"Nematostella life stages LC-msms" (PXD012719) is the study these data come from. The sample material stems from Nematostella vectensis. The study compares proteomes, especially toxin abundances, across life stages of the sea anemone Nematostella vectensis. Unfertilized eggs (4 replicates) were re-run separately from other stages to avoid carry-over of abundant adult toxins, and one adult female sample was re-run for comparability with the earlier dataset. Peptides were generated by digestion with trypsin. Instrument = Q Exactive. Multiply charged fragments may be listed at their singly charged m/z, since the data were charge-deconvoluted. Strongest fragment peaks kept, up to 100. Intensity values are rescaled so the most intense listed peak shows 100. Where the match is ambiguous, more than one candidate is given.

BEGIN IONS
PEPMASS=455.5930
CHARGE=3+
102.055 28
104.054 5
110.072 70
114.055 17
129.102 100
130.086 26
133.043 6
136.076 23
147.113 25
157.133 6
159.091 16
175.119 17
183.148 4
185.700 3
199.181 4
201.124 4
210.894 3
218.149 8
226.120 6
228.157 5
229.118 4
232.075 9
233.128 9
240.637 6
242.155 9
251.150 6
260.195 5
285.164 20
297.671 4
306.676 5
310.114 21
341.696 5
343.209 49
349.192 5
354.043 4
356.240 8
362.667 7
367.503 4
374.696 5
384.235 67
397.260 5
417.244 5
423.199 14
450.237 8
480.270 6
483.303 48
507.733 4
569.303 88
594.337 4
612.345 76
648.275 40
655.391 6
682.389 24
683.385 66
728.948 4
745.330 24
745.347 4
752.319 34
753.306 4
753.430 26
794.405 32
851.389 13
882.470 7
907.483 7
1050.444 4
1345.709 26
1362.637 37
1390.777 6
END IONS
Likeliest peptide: RQVVEAIDGHIK - confident
Modifications: none | Chemical formula: C59H101N19O18 | Theoretical neutral mass: 1363.7572 Da | Mass error: -0.0 ppm | Matched intensity: 62% | Backbone bonds with an ion: 9 of 11 | Neutral mass: 1363.757 Da
Identified fragments:
m/z 147.113: y1
m/z 260.195: y2
m/z 397.260: y3
m/z 569.303: y5
m/z 682.389: y6
m/z 341.696: y6++
m/z 753.430: y7
m/z 882.470: y8
m/z 285.164: b2
m/z 384.235: b3
m/z 483.303: b4
m/z 242.155: b4++
m/z 612.345: b5
m/z 306.676: b5++
m/z 683.385: b6
m/z 129.102: y1-H2O
m/z 130.086: y1-NH3
m/z 594.337: b5-H2O
m/z 297.671: b5-H2O++
m/z 356.240: a3
m/z 655.391: a6
m/z 201.124: internal-VE-CO
m/z 229.118: internal-VE
m/z 251.150: internal-HI
m/z 310.114: internal-DGH
m/z 423.199: internal-IDGH
m/z 102.055: Imm-E
m/z 110.072: Imm-H